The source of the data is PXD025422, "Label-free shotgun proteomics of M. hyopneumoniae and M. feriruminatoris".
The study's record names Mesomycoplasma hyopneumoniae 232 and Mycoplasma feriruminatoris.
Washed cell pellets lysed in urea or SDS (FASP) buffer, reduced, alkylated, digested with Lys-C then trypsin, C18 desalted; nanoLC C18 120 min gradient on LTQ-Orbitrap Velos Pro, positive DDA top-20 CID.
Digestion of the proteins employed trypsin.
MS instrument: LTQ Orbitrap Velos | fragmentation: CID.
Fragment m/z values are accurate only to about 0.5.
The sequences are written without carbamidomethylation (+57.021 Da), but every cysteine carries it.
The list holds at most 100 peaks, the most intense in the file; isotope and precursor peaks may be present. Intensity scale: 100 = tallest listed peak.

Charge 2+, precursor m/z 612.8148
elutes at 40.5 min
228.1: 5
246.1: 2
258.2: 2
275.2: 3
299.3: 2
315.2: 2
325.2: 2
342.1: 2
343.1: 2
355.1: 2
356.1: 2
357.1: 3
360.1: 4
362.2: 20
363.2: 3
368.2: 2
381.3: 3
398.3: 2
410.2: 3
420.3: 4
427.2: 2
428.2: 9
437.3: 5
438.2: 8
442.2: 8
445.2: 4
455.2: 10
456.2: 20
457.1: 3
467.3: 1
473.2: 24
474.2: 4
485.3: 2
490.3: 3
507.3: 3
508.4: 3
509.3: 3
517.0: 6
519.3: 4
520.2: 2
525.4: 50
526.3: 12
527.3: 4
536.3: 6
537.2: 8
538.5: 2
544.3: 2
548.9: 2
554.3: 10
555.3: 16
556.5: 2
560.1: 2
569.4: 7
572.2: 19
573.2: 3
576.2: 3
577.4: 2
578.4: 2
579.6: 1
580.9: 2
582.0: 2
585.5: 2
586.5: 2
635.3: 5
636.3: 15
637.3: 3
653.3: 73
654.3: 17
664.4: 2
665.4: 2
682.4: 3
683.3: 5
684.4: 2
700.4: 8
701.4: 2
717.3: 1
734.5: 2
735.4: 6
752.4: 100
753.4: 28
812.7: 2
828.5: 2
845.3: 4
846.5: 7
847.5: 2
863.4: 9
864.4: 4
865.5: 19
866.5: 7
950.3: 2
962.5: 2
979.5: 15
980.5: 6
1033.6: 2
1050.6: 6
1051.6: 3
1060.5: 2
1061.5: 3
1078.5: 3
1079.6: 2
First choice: SSANLVQYSQK (prob. 99%)
Theoretical neutral mass: 1223.6146 Da
Taxon: Mesomycoplasma hyopneumoniae
Assignments:
b3-H2O: 228.1
y2: 275.2
b4-NH3: 343.1
b4: 360.1
y3: 362.2
y3 isotope: 363.2
a5: 445.2
b5-H2O: 455.2
b5-NH3: 456.2
b5-NH3 isotope: 457.1
b5: 473.2
b5 isotope: 474.2
y4-H2O: 507.3
y4: 525.4
y4 isotope: 526.3
a6: 544.3
b6-H2O: 554.3
b6-NH3: 555.3
b6-NH3 isotope: 556.5
b6: 572.2
b6 isotope: 573.2
y5-H2O: 635.3
y5-NH3: 636.3
y5-NH3 isotope: 637.3
y5: 653.3
y5 isotope: 654.3
b7-H2O: 682.4
b7-NH3: 683.3
b7-NH3 isotope: 684.4
b7: 700.4
b7 isotope: 701.4
y6-H2O: 734.5
y6-NH3: 735.4
y6: 752.4
y6 isotope: 753.4
b8-H2O: 845.3
b8-NH3: 846.5
b8: 863.4
b8 isotope: 864.4
y7: 865.5
y7 isotope: 866.5
y8: 979.5
y8 isotope: 980.5
y9-NH3: 1033.6
b10-H2O: 1060.5
b10-NH3: 1061.5
b10: 1078.5
b10 isotope: 1079.6